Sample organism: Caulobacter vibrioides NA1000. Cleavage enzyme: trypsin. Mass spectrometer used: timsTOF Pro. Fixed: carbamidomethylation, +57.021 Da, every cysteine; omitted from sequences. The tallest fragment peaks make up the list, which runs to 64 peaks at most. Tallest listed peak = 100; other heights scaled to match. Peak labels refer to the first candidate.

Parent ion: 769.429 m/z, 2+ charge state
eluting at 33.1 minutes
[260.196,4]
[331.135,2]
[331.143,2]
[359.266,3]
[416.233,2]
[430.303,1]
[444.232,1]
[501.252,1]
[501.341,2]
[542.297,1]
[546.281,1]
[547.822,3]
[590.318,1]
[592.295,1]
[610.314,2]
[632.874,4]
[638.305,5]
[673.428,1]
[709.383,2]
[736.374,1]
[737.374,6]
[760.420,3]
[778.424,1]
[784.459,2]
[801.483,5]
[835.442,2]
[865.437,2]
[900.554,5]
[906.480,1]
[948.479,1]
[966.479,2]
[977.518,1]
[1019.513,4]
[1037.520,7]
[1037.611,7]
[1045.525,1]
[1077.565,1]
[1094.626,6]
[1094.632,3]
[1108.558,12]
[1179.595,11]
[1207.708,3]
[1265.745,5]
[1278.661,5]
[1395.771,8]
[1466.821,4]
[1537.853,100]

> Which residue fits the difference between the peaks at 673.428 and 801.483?
The spacing of 128.055 matches glutamine (Q), whose residue mass is 128.059.

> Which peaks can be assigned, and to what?
ion	m/z
prec	1537.853
b12	1108.558
b13	1179.595
y14	1395.771
y10	1037.611
b11	1037.520
b8	737.374
y9	900.554
b14	1278.661
y8	801.483
b7	638.305
b11-H2O	1019.513
y2	260.196
y13++	632.874
y15	1466.821
prec-H2O++	760.420
y11++	547.822
y11	1094.632
y12	1207.708
y3	359.266
a7	610.314
b4	331.143
a5	416.233
y5	501.341
b10	966.479
a8	709.383
b9	865.437
y8-NH3	784.459
y4	430.303
b5	444.232
y7	673.428
b6	501.252
b10-H2O	948.479

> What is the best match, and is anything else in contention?
AAMGIGHVQTAAAVLK (0.99)

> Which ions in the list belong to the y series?
y2, y3, y4, y5, y7, y8, y9, y10, y11, y12, y13, y14 and y15.

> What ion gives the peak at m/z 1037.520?
What appears at m/z 1037.520 is b11, namely the first 11 residues (AAMGIGHVQTA), charge 1+.

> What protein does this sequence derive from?
Aldehyde dehydrogenase (CCNA_00424, A0A0H3C6U9), residues 104 to 119.

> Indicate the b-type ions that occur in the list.
b4, b5, b6, b7, b8, b9, b10, b11, b12, b13 and b14.